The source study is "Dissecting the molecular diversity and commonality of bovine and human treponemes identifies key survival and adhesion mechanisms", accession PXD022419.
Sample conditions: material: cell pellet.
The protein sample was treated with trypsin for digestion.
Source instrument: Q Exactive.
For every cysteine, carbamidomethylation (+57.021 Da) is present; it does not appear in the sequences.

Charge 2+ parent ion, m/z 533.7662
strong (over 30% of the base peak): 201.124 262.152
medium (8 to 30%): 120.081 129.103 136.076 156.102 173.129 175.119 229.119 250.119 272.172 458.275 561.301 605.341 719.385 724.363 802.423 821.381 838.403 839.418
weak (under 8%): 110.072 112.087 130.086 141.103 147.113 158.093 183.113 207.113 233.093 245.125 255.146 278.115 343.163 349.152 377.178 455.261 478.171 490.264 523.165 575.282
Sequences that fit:
#1 DINYALDSR	0.99
Modified residues: none
Molecular formula: C45H71N13O17
Theoretical neutral mass: 1065.5091 Da
Share of listed intensity explained: 66%
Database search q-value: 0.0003
Neutral mass: 1065.518 Da
Annotation:
201.124 a2
262.152 y2
561.301 y5
136.076 Imm-Y
838.403 y7
724.363 y6
229.119 b2
175.119 y1
250.119 internal NY-28
821.381 y7-17
490.264 y4
278.115 internal NY
343.163 b3
377.178 y3
158.093 y1-17
349.152 internal NYA
245.125 y2-17
112.087 Imm-R-17